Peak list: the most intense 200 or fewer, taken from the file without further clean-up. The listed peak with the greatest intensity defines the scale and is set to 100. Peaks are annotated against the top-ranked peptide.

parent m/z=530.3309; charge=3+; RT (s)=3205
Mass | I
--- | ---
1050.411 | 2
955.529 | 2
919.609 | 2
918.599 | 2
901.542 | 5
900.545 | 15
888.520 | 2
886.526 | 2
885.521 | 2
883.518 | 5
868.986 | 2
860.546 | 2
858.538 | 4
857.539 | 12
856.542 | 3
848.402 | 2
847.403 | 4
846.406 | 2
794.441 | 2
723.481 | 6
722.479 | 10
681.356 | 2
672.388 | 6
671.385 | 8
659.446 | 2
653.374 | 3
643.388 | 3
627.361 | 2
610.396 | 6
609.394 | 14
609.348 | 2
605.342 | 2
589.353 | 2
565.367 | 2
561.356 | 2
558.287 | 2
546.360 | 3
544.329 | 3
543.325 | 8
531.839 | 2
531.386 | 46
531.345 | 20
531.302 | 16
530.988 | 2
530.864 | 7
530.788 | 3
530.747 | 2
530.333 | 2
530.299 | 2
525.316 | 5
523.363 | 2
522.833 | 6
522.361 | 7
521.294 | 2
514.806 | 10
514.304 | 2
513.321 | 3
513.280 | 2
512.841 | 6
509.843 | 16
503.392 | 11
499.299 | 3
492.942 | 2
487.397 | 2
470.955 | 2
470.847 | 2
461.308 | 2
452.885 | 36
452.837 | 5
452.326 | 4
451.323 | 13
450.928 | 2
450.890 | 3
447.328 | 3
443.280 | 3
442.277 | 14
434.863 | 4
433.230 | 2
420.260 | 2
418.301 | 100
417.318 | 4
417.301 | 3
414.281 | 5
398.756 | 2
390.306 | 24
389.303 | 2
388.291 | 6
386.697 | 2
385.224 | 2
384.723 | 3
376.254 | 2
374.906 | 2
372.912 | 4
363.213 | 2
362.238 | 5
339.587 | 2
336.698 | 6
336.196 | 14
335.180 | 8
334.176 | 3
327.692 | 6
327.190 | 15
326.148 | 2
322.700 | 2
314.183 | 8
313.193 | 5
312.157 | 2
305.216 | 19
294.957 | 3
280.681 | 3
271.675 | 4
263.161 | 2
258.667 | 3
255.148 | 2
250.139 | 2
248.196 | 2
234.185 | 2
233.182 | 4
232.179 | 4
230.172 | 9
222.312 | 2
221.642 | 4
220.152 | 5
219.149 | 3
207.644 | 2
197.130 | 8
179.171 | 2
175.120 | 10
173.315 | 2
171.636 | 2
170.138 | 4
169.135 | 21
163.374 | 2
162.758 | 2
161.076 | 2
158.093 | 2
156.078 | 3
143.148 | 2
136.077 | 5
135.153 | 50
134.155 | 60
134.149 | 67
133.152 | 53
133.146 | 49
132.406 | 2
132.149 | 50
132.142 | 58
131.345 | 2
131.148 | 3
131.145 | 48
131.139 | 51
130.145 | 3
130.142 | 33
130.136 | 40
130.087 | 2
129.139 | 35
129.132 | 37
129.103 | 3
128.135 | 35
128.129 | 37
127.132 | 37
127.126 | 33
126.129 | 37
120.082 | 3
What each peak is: [(451.323, "y1 +K(tmtpro)"), (522.361, "y2 +A"), (609.394, "y3 +S"), (722.479, "y4 +L"), (918.599, "y6 +PV"), (442.277, "b1 +(tmtpro)-H"), (221.642, "b1^2"), (543.325, "b2 +T"), (671.385, "b3 +Q"), (336.196, "b3^2"), (384.723, "b4^2 +P"), (525.316, "b2-18"), (263.161, "b2-18^2"), (653.374, "b3-18"), (327.190, "b3-18^2"), (414.281, "a1"), (643.388, "a3"), (530.333, "precursor^3"), (305.216, "cleaved tag"), (126.129, "tag reporter"), (127.126, "tag reporter"), (127.132, "tag reporter"), (128.129, "tag reporter"), (128.135, "tag reporter"), (129.132, "tag reporter"), (129.139, "tag reporter"), (130.136, "tag reporter"), (130.142, "tag reporter"), (130.145, "tag reporter"), (131.139, "tag reporter"), (131.145, "tag reporter"), (131.148, "tag reporter"), (132.142, "tag reporter"), (132.149, "tag reporter"), (133.146, "tag reporter"), (133.152, "tag reporter"), (134.149, "tag reporter"), (134.155, "tag reporter"), (135.153, "tag reporter"), (327.692, "b3-18^2 M+1"), (336.698, "b3^2 M+1"), (385.224, "b4^2 M+1"), (443.280, "b1 M+1"), (452.326, "y1 M+1"), (523.363, "y2 M+1"), (544.329, "b2 M+1"), (610.396, "y3 M+1"), (672.388, "b3 M+1"), (723.481, "y4 M+1"), (919.609, "y6 M+1")]
Proposed sequence: (tmtpro)-HTQPVLSAK(tmtpro)
Est. probability: 99%
Modified residues: a TMTpro tag on the N-terminus and a TMTpro tag on K9
Molecular formula: C59[13C]14H123N15[15N]4O19
Theoretical neutral mass: 1587.9594 Da
Precursor error: +7.2 ppm
Species: Mus musculus
Measured neutral mass: 1587.971 Da

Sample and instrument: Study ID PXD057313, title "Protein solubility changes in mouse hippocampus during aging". Species: Mus musculus. The study examines how protein solubility changes in the mouse hippocampus during aging, profiling soluble and insoluble protein fractions. Samples from different ages and fractions were labelled with 18-plex TMT, pooled, and fractionated by basic pH reverse phase chromatography, so each run holds all conditions. Experimental condition: run type: fraction series; material: hippocampus; fraction: 1. Digestion protease: trypsin. Precursors were fragmented using HCD; instrument: Orbitrap Exploris 480.